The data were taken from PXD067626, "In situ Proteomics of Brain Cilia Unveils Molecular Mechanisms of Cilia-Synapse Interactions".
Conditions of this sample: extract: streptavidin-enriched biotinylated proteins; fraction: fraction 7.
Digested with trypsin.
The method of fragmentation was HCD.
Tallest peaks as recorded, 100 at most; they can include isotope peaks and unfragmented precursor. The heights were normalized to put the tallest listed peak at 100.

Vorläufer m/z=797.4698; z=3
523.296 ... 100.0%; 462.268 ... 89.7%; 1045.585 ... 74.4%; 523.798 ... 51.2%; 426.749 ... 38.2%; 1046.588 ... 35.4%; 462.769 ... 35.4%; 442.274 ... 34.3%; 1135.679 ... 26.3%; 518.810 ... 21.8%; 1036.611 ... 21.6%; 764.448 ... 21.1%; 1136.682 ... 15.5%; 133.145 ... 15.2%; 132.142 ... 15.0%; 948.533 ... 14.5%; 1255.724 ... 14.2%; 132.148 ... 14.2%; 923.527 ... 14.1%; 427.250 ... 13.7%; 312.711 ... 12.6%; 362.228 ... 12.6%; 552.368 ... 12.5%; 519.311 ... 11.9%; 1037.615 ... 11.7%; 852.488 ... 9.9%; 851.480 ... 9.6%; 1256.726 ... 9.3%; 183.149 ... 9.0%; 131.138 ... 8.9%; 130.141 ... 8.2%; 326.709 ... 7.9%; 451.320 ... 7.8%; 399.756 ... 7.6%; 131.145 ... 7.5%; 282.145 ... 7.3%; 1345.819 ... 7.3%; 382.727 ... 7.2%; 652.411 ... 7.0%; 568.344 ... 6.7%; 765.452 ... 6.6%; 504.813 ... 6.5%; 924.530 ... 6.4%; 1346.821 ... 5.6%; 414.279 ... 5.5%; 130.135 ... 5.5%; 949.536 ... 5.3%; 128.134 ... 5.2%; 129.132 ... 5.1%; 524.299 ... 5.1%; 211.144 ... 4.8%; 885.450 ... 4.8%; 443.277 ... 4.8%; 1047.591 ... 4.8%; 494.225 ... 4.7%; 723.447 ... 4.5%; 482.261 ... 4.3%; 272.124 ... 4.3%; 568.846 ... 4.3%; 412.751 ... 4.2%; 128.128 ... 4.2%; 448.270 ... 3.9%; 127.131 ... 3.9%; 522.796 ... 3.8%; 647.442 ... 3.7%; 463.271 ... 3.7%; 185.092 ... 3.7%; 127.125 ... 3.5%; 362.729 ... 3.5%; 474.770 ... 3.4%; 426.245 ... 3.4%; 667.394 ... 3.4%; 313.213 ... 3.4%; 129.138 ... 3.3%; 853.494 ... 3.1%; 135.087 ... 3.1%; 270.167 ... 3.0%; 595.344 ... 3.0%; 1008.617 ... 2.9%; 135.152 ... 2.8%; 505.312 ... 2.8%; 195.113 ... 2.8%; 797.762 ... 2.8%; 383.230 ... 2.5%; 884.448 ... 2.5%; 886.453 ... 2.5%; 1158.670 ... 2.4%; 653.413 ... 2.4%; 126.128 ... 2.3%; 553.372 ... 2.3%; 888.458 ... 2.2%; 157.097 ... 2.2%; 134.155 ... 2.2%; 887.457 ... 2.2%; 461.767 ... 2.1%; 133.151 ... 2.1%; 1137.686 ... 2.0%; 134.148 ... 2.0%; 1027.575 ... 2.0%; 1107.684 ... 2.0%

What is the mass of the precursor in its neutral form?
Neutral mass: 2389.388 Da; formula: (m/z − 1.00728) × 3.

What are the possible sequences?
[TMTpro]-HPLAEALVPIPPSPDTK[TMTpro] - near certain, 99%

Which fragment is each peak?
- 523.296: y7++
- 462.268: b6++
- 1045.585: y7
- 523.798: y7++ isotope
- 426.749: b5++
- 1046.588: y7 isotope
- 462.769: b6++ isotope
- 442.274: b1
- 1135.679: b8
- 518.810: b7++
- 1036.611: b7
- 764.448: y4
- 1136.682: b8 isotope
- 133.145: tag reporter
- 132.142: tag reporter
- 948.533: y6
- 1255.724: y9
- 132.148: tag reporter
- 923.527: b6
- 427.250: b5++ isotope
- 362.228: b4++
- 552.368: y2
- 519.311: b7++ isotope
- 1037.615: b7 isotope
- 852.488: b5
- 851.480: y5
- 1256.726: y9 isotope
- 183.149: internal PL-CO
- 131.138: tag reporter
- 130.141: tag reporter
- 326.709: b3++
- 451.320: y1
- 131.145: tag reporter
- 282.145: internal PPS
- 1345.819: b10
- 382.727: y4++
- 652.411: b3
- 568.344: b8++
- 765.452: y4 isotope
- 924.530: b6 isotope
- 1346.821: b10 isotope
- 414.279: a1
- 130.135: tag reporter
- 949.536: y6 isotope
- 128.134: tag reporter
- 129.132: tag reporter
- 524.299: y7++ 2nd isotope
- 211.144: internal PL
- 443.277: b1 isotope
- 1047.591: y7 2nd isotope
- 494.225: internal PPSPD
- 723.447: b4
- 482.261: internal PLAEA
- 272.124: internal AEA
- 568.846: b8++ isotope
- 128.128: tag reporter
- 127.131: tag reporter
- 463.271: b6++ 2nd isotope
- 185.092: internal PS
- 127.125: tag reporter
- 362.729: b4++ isotope
- 474.770: y6++
- 426.245: y5++
- 667.394: y3
- 129.138: tag reporter
- 853.494: b5 isotope
- 270.167: b2++
- 595.344: internal PLAEAL
- 1008.617: a7
- 135.152: tag reporter
- 195.113: internal PP
- 383.230: y4++ isotope
- 1158.670: y8
- 653.413: b3 isotope
- 126.128: tag reporter
- 553.372: y2 isotope
- 157.097: internal PS-CO
- 134.155: tag reporter
- 133.151: tag reporter
- 1137.686: b8 2nd isotope
- 134.148: tag reporter
- 1027.575: y7-H2O
- 1107.684: a8

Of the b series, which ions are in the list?
b1, b2, b3, b4, b5, b6, b7, b8 and b10.